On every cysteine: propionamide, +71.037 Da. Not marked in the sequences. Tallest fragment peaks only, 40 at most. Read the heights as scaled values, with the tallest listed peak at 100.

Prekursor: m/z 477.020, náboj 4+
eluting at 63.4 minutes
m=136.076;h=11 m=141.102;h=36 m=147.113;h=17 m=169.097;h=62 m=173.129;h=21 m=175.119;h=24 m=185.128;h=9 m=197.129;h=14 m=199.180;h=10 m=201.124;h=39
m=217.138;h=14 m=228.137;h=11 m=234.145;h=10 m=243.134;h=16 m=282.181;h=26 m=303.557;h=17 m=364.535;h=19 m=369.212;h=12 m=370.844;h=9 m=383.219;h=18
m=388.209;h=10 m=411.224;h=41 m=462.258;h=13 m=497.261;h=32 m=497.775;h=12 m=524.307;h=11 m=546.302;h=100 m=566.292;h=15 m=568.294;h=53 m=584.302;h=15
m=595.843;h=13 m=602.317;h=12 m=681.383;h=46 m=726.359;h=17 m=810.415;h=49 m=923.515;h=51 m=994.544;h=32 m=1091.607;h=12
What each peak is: 175.119: y1+, 383.219: y3+, 497.261: y4+, 568.294: y5+, 681.383: y6+, 810.415: y7+, 923.515: y8+, 462.258: y8++, 994.544: y9+, 497.775: y9++, 1091.607: y10+, 546.302: y10++, 364.535: y10+++, 595.843: y11++, 201.124: b2+, 602.317: b6+, 369.212: b4-H2O+, 584.302: b6-H2O+, 173.129: a2+, 141.102: int(PA-CO), 169.097: int(PA), 185.128: int(AL), 197.129: int(VP), 228.137: int(VQ), 243.134: int(LE), 282.181: int(PAL), 411.224: int(PALE), 524.307: int(PALEI)
Leading candidate: ISSVQSIVPALEIANAHR
Certainty: 99%
Modifications: none | Formula: C83H141N25O26 | Intensity explained: 86% | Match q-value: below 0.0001 | Source protein: 60 kDa heat shock protein, mitochondrial (HSPD1, P31081) | Protein's organism: Bos taurus | Order not shown by the fragments: I1-S2, S3-S6, A16-H17

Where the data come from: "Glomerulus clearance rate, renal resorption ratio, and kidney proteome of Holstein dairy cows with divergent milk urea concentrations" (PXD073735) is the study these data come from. Origin (species): Bos taurus. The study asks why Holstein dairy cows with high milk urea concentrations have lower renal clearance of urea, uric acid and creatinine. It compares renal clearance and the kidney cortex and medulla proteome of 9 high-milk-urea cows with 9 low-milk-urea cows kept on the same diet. Sample details: strain: German Holstein; material: kidney cortex and medulla; medium: total mixed ration, 15% crude protein. The digesting enzyme was trypsin. The experiment used Q Exactive HF as its mass spectrometer.